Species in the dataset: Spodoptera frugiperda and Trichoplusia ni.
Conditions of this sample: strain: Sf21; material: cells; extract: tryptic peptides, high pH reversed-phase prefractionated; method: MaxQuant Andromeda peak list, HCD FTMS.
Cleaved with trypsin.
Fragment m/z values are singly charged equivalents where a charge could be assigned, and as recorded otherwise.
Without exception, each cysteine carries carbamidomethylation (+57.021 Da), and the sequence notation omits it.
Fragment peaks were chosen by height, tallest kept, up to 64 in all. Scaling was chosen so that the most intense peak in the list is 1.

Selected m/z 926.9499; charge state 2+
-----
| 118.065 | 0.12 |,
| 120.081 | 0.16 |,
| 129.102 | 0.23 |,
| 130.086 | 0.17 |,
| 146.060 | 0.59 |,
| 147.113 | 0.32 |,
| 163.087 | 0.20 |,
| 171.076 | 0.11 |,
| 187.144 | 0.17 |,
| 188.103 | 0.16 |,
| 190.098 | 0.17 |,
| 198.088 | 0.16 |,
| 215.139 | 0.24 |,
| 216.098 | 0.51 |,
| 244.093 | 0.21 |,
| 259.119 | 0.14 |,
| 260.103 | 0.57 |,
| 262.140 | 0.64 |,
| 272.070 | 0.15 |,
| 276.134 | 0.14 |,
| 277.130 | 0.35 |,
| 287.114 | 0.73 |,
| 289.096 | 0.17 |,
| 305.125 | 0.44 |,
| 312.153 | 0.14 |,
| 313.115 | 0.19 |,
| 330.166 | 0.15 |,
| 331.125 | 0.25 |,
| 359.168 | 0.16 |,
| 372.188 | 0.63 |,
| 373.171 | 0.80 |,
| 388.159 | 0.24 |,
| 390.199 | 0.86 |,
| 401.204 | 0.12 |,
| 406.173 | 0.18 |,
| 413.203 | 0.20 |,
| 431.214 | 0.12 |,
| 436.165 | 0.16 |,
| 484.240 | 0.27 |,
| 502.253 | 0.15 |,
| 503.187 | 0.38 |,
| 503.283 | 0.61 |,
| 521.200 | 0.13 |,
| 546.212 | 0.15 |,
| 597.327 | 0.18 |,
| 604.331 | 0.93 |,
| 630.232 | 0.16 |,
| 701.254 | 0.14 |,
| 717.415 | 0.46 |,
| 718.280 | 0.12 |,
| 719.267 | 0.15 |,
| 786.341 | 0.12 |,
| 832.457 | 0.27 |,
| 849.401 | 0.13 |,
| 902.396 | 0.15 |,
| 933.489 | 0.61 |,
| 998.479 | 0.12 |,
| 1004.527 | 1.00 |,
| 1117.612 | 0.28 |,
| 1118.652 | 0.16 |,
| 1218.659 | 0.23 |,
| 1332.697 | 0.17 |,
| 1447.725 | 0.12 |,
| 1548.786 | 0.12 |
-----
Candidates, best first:
#1 W[+3.9949]NTDNTLATDITIQDK (probable)
PTMs: oxidation to kynurenine on W1
Molecular formula: C78H125N21O31
Theoretical neutral mass: 1851.8850 Da
Precursor error: +0.1 ppm
Share of listed intensity explained: 74%
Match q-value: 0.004
Residues whose order the peaks leave open: W1-N2, T9-D10
Annotated peaks:
129.102  y1-18
130.086  y1-17
147.113  y1
163.087  a1
187.144  internal TL-28
188.103  internal NT-28
198.088  internal NT-18
215.139  internal TL
216.098  internal NT
244.093  internal QD
262.140  y2
277.130  a2
287.114  b2-18
305.125  b2
312.153  internal TDI-18
313.115  internal NTD-18
330.166  internal TDI
331.125  internal NTD
372.188  y3-18
373.171  y3-17
388.159  b3-18
390.199  y3
401.204  internal LATD
406.173  b3
431.214  internal TDIT
503.187  b4-18
503.283  y4
521.200  b4
604.331  y5
717.415  y6
718.280  b6-18
719.267  b6-17
902.396  b8-18
933.489  y8
1004.527  y9
1117.612  y10
1218.659  y11
1332.697  y12
1447.725  y13
1548.786  y14